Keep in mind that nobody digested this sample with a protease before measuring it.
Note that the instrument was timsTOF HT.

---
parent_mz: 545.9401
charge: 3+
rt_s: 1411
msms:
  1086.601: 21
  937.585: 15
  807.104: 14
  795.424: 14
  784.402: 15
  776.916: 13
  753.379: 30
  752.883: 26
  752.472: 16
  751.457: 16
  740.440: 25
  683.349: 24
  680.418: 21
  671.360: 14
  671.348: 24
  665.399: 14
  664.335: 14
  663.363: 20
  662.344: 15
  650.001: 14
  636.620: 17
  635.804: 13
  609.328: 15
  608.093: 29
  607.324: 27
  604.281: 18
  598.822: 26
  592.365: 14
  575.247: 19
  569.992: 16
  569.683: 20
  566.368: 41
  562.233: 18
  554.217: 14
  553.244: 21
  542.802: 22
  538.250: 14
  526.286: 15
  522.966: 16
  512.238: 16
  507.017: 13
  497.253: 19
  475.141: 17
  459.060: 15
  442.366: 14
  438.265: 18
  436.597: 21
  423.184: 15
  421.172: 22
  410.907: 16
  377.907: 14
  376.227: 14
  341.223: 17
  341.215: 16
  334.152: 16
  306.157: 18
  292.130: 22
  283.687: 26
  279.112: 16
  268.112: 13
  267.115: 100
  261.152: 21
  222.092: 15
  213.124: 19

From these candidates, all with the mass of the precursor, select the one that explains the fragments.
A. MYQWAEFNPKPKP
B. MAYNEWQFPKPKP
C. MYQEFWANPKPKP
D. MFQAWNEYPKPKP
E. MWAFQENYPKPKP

Option C, MYQEFWANPKPKP.

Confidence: 99%
Peaks accounted for: 267.115 -> a2, 283.687 -> y5^2, 341.215 -> y3, 376.227 -> y7^2, 421.172 -> int YQE, 542.802 -> y9^2, 566.368 -> y5, 607.324 -> y10^2, 662.344 -> y11-18^2, 671.348 -> y11^2, 680.418 -> y6, 751.457 -> y7, 752.883 -> y12^2, 753.379 -> y12^2+i